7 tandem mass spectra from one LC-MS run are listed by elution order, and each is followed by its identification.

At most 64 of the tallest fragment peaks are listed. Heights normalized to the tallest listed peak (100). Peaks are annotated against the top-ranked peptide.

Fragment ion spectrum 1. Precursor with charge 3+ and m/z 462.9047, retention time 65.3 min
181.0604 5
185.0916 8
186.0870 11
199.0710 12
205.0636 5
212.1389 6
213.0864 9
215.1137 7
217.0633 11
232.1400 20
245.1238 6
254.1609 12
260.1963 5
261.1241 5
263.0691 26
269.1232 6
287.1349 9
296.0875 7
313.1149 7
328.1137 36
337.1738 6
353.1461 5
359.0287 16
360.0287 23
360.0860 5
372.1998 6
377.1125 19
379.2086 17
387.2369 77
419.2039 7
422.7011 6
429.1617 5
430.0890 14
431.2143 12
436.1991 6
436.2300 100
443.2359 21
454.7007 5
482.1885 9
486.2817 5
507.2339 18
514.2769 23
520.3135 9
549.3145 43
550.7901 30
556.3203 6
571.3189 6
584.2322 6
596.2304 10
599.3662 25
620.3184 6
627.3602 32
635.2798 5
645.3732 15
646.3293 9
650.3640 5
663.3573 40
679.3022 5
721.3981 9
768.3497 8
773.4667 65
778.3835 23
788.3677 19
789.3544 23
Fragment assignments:
  260.1963 y2 +LK
  520.3135 y4 +PY
  773.4667 y6 +PR
  387.2369 y6++
  550.7901 y9++ +PDD
  186.0870 b3 +GGA
  287.1349 b4 +T
  269.1232 b4-H2O
  596.2304 b7-H2O
  328.1137 internal PDD
  429.1617 internal TPDD
  514.2769 internal PRPY
  627.3602 internal PRPYL
Suggested sequence: GGATPDDPRPYLK - highly likely
Likely interfering peptide: M(+15.99)DNLGFGR [z=2] - y2 232.1400, b2 263.0691, b3 377.1125, y3 379.2086, y4 436.2300, y5 549.3145, y6 663.3573, y7 778.3835

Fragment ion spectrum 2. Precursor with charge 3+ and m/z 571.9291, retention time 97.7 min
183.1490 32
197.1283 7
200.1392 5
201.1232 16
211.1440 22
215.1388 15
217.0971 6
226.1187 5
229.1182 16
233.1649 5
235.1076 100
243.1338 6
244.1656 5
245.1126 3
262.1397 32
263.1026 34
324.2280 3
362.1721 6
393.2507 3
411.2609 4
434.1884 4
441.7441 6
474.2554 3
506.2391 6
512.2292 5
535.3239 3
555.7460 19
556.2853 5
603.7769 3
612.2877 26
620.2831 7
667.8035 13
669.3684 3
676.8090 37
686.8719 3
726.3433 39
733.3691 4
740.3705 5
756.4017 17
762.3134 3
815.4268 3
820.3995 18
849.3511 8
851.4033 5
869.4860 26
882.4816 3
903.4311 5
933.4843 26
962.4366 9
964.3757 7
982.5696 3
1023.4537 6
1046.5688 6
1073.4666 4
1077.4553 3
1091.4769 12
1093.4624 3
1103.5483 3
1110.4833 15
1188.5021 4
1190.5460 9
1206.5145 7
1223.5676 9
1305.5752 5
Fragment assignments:
  262.1397 y2 +DK
  434.1884 y4 +GD
  851.4033 y7 +RNF
  1023.4537 y9 +GD
  512.2292 y9++
  1110.4833 y10 +S
  555.7460 y10++
  1223.5676 y11 +L
  612.2877 y11++
  676.8090 y12++ +E
  726.3433 y13++ +V
  263.1026 b2 +DF
  362.1721 b3 +V
  245.1126 y2-NH3
  1093.4624 y10-NH3
  603.7769 y11-NH3++
  667.8035 y12-H2O++
  235.1076 a2
  201.1232 internal LS
  215.1388 internal EL-CO
  229.1182 internal VE
  243.1338 internal EL
Suggested sequence: DFVELSGDRNFGDDK - almost certain

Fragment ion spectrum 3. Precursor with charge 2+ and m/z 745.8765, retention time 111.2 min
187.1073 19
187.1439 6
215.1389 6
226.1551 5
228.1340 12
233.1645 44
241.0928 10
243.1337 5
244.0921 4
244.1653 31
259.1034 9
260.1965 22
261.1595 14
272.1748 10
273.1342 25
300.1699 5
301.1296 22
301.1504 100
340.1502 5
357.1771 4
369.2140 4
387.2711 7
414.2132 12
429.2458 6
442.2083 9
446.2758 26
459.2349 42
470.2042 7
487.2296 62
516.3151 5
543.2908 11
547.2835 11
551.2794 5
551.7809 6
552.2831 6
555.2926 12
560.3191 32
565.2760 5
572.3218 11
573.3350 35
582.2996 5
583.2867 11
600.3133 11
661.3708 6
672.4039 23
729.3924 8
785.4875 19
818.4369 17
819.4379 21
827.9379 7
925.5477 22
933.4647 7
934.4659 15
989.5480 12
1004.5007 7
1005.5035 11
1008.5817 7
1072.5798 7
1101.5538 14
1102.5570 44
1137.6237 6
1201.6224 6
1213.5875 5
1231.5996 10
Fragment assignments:
  547.2835 y5
  818.4369 y8 +GTI
  933.4647 y9 +D
  1004.5007 y10 +A
  1101.5538 y11 +P
  551.2794 y11++
  261.1595 b2 +FI
  233.1645 a2
  551.7809 y11++ M+1
  552.2831 y11++ M+2
Suggested sequence: FIEPADGTISLGDR - highly likely

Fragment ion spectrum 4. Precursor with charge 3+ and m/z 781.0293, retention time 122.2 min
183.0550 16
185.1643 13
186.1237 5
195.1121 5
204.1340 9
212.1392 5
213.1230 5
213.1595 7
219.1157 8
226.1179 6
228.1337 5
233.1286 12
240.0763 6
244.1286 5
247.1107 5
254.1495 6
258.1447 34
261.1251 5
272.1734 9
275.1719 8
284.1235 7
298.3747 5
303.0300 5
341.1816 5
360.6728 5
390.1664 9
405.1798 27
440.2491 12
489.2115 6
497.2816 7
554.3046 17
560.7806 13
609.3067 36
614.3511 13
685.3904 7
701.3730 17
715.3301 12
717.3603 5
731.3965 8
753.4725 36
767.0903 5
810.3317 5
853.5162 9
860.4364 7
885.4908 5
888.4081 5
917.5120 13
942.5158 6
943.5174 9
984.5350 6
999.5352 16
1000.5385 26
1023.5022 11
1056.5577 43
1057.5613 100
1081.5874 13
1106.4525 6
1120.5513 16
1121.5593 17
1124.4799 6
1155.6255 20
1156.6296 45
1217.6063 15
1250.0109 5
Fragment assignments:
  204.1340 y2 +GK
  275.1719 y3 +A
  731.3965 y7
  860.4364 y8 +E
  1023.5022 y9 +Y
  1120.5513 y10 +P
  560.7806 y10++
  1217.6063 y11 +P
  609.3067 y11++
  1124.4799 b8
  186.1237 y2-H2O
  258.1447 y3-NH3
  390.1664 internal PYE
  715.3301 internal PPYELD
  1121.5593 y10 M+1
Suggested sequence: QWKEM(+15.99)EEFPPYELDVEAGK - highly likely
Likely interfering peptide: SGLM(+15.99)VGGGAIFGPQPR [z=2] - y2 272.1734, b4 405.1798, y4 497.2816, y5 554.3046, y6 701.3730, y8 885.4908, y9 942.5158, y10 999.5352, y11 1056.5577, y12 1155.6255

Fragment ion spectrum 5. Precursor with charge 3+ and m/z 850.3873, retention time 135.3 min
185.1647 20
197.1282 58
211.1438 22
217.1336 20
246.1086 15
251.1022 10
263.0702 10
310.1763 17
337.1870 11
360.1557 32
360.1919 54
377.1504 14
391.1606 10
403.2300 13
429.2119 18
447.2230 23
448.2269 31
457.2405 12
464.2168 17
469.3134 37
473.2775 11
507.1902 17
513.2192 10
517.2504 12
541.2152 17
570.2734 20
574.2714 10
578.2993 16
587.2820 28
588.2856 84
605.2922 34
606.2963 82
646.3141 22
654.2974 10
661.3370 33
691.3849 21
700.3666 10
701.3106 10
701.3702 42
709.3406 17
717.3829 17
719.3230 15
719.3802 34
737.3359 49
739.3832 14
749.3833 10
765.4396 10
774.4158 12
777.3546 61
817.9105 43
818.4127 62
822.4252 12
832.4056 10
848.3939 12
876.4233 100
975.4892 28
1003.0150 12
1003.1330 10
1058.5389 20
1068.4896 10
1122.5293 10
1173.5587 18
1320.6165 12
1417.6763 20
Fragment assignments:
  403.2300 y3 +LDR
  646.3141 y5 +NE
  777.3546 y6 +M
  876.4233 y7 +V
  975.4892 y8 +V
  1122.5293 y9 +M(+15.99)
  1068.4896 b10
  1173.5587 y10-CH4SO
  1320.6165 y11-CH4SO
  1417.6763 y12-CH4SO
  574.2714 b11-H2O++
Suggested sequence: GYKEEGTTTTPFDM(+15.99)VVMNELDR - highly likely

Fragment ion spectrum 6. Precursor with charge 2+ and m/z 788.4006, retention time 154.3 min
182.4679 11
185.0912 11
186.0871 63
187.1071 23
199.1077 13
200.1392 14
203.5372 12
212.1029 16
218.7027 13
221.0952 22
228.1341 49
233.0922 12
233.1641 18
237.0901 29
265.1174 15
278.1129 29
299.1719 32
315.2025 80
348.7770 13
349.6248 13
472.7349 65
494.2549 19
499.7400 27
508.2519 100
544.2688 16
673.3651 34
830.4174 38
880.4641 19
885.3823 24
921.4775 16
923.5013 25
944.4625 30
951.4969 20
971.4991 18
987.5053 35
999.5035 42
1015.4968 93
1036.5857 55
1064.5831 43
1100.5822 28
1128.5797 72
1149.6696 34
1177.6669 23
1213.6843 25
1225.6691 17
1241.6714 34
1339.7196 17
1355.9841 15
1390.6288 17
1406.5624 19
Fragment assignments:
  221.0952 y2 +AM
  830.4174 b8
  944.4625 b9 +N
  472.7349 b9++
  1015.4968 b10 +A
  508.2519 b10++
  1128.5797 b11 +I
  1241.6714 b12 +I
  1339.7196 y13-H2O
  880.4641 b9-CH4SO
  951.4969 b10-CH4SO
  499.7400 b10-NH3++
  1064.5831 b11-CH4SO
  1177.6669 b12-CH4SO
  987.5053 a10
  1100.5822 a11
  299.1719 internal LNA
Suggested sequence: AM(+15.99)RPSGTLNAIINAM - highly likely

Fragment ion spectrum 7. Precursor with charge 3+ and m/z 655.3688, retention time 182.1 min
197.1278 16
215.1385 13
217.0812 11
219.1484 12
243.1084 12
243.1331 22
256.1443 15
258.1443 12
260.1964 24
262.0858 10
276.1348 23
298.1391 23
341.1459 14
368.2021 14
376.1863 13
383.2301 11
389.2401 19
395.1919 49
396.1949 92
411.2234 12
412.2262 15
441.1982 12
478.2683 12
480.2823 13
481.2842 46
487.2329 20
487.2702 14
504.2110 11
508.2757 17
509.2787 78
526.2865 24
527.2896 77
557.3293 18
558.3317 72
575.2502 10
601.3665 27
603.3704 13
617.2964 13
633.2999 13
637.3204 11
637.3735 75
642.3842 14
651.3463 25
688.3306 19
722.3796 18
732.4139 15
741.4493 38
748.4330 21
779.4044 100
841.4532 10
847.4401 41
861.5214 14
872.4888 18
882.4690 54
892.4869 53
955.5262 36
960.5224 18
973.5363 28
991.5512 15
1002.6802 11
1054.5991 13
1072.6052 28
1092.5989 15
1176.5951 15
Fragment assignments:
  651.3463 y6
  722.3796 y7 +A
  779.4044 y8 +G
  892.4869 y9 +I
  991.5512 y10 +V
  1092.5989 y11 +T
  642.3842 b6
  741.4493 b7 +V
  872.4888 b8 +M
  973.5363 b9 +T
  487.2702 b9++
  1072.6052 b10 +V
  383.2301 b4-NH3
  256.1443 b5-H2O++
  955.5262 b9-H2O
  478.2683 b9-H2O++
  1054.5991 b10-H2O
  243.1084 internal GAGG
Suggested sequence: KSALELVMTVIGAGGKFDK - highly likely
Likely interfering peptide: INM(+15.99)LEAVSELDETLLEK [z=3] - y3 389.2401, y5 603.3704, b5 617.2964, b6 688.3306, y6 732.4139, y7 847.4401, y8 960.5224, y10 1176.5951

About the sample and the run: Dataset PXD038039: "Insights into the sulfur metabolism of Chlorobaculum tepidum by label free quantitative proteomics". The sample was obtained from Chlorobaculum tepidum TLS. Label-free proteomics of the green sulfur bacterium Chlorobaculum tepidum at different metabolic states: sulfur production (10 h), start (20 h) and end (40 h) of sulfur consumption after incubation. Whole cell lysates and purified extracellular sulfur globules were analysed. The sample: material: whole cell lysate; time: 20 hours post incubation. Enzyme used for proteolysis: trypsin. The fragmentation method was HCD.